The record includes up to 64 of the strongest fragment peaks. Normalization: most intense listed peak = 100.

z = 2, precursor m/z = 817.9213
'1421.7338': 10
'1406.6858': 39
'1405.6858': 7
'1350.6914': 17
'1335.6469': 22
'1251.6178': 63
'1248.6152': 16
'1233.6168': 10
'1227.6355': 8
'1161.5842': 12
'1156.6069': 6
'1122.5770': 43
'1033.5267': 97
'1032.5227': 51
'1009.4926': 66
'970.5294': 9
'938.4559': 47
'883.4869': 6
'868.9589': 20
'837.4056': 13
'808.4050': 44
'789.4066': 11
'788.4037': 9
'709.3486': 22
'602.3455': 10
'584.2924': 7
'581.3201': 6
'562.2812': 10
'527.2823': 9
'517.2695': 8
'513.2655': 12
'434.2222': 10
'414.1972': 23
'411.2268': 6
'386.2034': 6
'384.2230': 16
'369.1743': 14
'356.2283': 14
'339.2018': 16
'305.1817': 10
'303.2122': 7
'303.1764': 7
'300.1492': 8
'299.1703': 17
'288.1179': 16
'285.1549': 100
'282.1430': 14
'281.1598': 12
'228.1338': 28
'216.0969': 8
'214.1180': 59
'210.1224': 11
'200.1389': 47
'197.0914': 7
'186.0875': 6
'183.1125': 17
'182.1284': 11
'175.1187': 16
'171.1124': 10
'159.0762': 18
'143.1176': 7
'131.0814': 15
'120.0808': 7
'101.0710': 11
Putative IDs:
- VNAVEIATQFQESAK (almost certain, 99%)
Modified residues: none
Elemental formula: C71H115N19O25
Calculated mass: 1633.8312 Da
Mass error: -1.9 ppm
Share of listed intensity explained: 54%
Backbone bonds with an ion: 11 of 14
Protein match: Mg-protoporphyrin IX chelatase (AXG93_93s1460, A0A176WSA2)
Protein positions: 307-321
Organism: Marchantia polymorpha
Neutral mass: 1633.828 Da
Order not fixed by the main ion series: V1-N2, S13-K15
Fragment ions: 101.0710 = immonium Q | 120.0808 = immonium F | 131.0814 = int(SA-CO) | 143.1176 = int(AV-CO) | 159.0762 = int(SA) | 171.1124 = int(AV) | 186.0875 = int(NA) | 197.0914 = b2-NH3 | 200.1389 = y2-H2O | 214.1180 = b2 | 285.1549 = b3 | 288.1179 = int(ESA) | 305.1817 = y3 | 356.2283 = a4 | 384.2230 = b4 | 414.1972 = int(NAVE) | 434.2222 = y4 | 513.2655 = b5 | 562.2812 = y5 | 709.3486 = y6 | 837.4056 = y7 | 938.4559 = y8 | 1009.4926 = y9 | 1122.5770 = y10 | 1233.6168 = y11-H2O | 1251.6178 = y11 | 1350.6914 = y12 | 1421.7338 = y13

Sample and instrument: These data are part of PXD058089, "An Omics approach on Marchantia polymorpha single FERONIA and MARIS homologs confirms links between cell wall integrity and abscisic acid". The biological material was derived from Marchantia polymorpha. Recorded for this sample: run type: fraction series; material: thallus with rhizoids; pooled conditions: Tak-1, Tak-2, Mpfer-1, Mpmri-1; extract: strong cation exchange fractionation; fraction: SCX fraction 7. The enzyme used for digestion was trypsin. The instrument was Q Exactive Plus, and the fragmentation method was HCD.